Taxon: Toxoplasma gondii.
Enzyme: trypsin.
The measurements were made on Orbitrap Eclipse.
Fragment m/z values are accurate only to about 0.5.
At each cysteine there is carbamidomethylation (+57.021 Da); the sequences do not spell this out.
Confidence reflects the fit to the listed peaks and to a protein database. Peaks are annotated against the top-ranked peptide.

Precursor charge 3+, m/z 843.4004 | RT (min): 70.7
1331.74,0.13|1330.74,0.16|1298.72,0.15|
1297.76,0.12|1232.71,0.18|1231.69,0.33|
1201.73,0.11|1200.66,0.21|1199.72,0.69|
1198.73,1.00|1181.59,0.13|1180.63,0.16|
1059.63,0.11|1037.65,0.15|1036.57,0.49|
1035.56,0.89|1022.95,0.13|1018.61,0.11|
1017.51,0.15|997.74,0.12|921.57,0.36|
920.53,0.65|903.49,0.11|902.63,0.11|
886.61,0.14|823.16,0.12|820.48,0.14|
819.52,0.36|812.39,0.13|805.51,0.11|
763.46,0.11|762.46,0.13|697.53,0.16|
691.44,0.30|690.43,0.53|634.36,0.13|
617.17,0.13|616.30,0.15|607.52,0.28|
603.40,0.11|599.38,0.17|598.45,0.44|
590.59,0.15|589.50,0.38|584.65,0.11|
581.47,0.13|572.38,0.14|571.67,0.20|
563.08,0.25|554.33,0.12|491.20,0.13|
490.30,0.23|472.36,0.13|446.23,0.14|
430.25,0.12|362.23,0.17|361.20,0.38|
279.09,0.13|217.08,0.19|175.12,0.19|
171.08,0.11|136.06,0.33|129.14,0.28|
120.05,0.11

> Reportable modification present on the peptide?
No modification to report.

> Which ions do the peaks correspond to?
136.06 -> Y immonium, 175.12 -> y_1, 217.08 -> b_2, 361.20 -> y_2, 430.25 -> b_8 2+, 446.23 -> b_4, 472.36 -> y_3-H2O, 490.30 -> y_3, 589.50 -> y_4, 590.59 -> y_4 iso1, 607.52 -> b_12-H2O 2+, 616.30 -> b_6-H2O or b_12 2+, 634.36 -> b_6, 690.43 -> y_5, 691.44 -> y_5 iso1, 762.46 -> b_7, 819.52 -> y_6, 820.48 -> y_6 iso1, 920.53 -> y_7, 921.57 -> y_7 iso1, 1017.51 -> y_8-H2O, 1018.61 -> y_8-H2O iso1, 1035.56 -> y_8, 1036.57 -> y_8 iso1, 1059.63 -> b_10, 1180.63 -> y_9-H2O, 1181.59 -> y_9-H2O iso1, 1198.73 -> y_9, 1199.72 -> y_9 iso1, 1231.69 -> b_12, 1232.71 -> b_12 iso1, 1297.76 -> y_10, 1330.74 -> b_13, 1331.74 -> b_13 iso1

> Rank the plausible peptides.
TDNDSTKPLSTAVYDTETVEWR, 99%